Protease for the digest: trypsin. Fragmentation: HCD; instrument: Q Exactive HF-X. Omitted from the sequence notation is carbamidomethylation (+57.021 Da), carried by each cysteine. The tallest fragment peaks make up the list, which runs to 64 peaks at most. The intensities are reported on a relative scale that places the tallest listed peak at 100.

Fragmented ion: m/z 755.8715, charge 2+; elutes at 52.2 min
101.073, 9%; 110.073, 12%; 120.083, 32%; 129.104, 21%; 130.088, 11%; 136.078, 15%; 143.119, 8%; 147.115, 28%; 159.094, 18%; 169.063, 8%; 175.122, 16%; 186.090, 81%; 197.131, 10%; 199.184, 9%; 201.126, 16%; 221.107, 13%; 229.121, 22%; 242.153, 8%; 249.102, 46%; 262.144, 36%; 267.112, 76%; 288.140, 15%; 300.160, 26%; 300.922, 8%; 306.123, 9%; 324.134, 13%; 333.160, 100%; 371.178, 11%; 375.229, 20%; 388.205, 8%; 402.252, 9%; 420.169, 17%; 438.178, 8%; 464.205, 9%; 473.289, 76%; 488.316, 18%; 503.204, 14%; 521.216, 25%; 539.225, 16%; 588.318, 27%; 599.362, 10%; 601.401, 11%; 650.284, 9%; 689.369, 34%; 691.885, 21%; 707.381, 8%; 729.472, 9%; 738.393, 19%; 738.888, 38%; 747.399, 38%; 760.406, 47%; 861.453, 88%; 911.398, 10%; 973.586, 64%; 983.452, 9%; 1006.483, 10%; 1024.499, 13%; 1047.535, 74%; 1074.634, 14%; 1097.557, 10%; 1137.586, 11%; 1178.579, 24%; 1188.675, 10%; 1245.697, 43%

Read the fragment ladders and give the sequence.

Precursor neutral mass is 1509.728 Da (m/z 755.8715, charge state 2+).

y ladder from the C-terminus, baseline water + proton = 19.018:
y1 175.122: +156.104 = R
y3 402.252: +227.130 = a mass that would fit A + R, or L/I + N, or Q + V
y4 473.289: +71.037 = A
y5 588.318: +115.029 = perhaps D
y6 689.369: +101.051 = T
y7 760.406: +71.037 = A
y8 861.453: +101.047 = T
y9 1047.535: +186.082 = W
y10 1178.579: +131.044 = M
The gap from the last y ion to the whole peptide (MH+) is 332.16, which corresponds to a gap, left open

With a proton (1.007) as the starting point, the b ladder from the N-terminus reads:
b2 186.090: +185.083 = a mass that would fit A + N, or G + Q
b3 333.160: +147.070 = F
b4 464.205: +131.045 = M
b5 650.284: +186.079 = W

These steps get as far as (185.083 Da)FMWTAT(115.029 Da)A(227.130 Da)R, leaving the gaps open.

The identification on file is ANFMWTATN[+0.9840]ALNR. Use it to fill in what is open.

185.083: AN, 185.080 by calculation
115.029: N[+0.9840], 115.027 by calculation
227.130: LN, 227.127 by calculation
Whole peptide: calculated 1509.703 Da, measured 1509.728.

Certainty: confident, 99%
Fragment annotation: 333.16 (b3+), 861.45 (y8+), 186.09 (b2+), 473.29 (y4+), 1047.54 (y9+), 760.41 (y7+), 689.37 (y6+), 120.08 (imm(F)), 588.32 (y5+), 300.16 (int N[+0.9840]AL), 1178.58 (y10+), 159.09 (imm(W)), 175.12 (y1+), 288.14 (int WT), 464.21 (b4+), 650.28 (b5+), 402.25 (y3+), 169.06 (b2-NH3+)